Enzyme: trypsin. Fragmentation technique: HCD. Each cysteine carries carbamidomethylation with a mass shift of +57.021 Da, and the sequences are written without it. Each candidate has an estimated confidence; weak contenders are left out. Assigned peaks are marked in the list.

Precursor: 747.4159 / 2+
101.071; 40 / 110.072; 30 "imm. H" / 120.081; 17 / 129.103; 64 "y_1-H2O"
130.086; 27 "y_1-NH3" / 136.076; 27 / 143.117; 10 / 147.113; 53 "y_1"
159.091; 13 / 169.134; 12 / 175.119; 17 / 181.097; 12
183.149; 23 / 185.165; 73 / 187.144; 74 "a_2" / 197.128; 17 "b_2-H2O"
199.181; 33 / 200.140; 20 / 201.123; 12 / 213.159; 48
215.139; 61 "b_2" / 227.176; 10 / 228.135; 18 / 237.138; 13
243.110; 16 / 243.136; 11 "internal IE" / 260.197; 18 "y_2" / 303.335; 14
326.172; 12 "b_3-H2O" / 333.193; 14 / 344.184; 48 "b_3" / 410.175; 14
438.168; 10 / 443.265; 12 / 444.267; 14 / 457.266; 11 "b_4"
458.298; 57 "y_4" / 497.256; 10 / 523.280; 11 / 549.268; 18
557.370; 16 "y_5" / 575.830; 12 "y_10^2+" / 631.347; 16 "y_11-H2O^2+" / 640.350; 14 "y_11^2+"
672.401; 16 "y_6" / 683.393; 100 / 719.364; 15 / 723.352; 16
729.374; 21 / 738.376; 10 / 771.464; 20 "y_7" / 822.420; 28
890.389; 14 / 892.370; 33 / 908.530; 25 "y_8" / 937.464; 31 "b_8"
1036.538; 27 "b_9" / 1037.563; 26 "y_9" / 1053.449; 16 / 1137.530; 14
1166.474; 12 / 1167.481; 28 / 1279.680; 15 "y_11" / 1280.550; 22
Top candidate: TIEIEHVDVPTLK
Assignment confidence: secure
Also possible: none in contention
Elemental formula: C67H112N16O22
Monoisotopic mass: 1492.8137 Da
Precursor error: +2.4 ppm
Bond coverage: 10 of 12
Peptide ends: one end was not made by the enzyme
Stretches of unproven order: T1-I2, P10-T11